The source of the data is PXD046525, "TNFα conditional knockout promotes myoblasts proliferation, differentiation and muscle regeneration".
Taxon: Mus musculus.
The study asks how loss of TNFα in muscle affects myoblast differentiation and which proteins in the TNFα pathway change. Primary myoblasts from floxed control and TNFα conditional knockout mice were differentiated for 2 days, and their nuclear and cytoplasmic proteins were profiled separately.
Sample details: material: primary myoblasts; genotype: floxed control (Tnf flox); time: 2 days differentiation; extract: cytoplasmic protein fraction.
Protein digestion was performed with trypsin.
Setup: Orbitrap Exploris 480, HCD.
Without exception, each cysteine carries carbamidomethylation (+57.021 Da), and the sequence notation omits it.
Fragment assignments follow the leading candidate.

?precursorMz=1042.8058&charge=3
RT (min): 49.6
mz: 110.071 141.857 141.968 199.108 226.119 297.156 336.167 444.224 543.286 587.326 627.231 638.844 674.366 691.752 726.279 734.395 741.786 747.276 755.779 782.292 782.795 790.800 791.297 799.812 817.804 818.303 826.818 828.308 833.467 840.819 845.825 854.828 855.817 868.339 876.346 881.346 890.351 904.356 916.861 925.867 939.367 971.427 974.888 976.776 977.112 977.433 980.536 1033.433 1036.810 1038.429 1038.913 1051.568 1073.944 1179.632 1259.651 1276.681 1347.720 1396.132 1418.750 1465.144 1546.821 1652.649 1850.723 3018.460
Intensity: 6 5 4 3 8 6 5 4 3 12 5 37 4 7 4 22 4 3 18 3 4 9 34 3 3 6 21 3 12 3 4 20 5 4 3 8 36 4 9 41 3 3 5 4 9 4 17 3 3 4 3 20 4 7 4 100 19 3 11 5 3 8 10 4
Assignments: y11 at 1276.681, b17++ at 925.867, y11++ at 638.844, b16++ at 890.351, y6 at 734.395, b15++ at 854.828, y9 at 1051.568, y12 at 1347.720, y8 at 980.536, y7 at 833.467, y5 at 587.326, y13 at 1418.750, b17 at 1850.723, y26+++ isotope at 977.112, b14++ at 790.800, b17-H2O++ at 916.861, internal PQ at 226.119, b16-H2O++ at 881.346, y10 at 1179.632, Imm-H at 110.071, internal APQ at 297.156, b3 at 336.167, b13++ at 726.279, b19++ at 1038.429, y12++ at 674.366, y11-NH3 at 1259.651, y26+++ at 976.776, internal PQAF at 444.224, b20++ at 1073.944, b15-H2O++ at 845.825, y25++ at 1396.132, y14 at 1546.821, b2 at 199.108, b10 at 1033.433, precursor-H2O+++ at 1036.810
Proposed peptide: TPHGTSEEGHCEEEQAAPQAFVFGQNLR
Reliability: 99%
Alternative assignments: none
PTMs: only the fixed ones; Intensity explained: 72%; Protein: Ran-binding protein 3 (Ranbp3, Q9CT10); Species: Mus musculus; Neutral mass: 3125.396 Da; Residues whose order the peaks leave open: T1-P2, G4-H10, C11-E13, G24-R28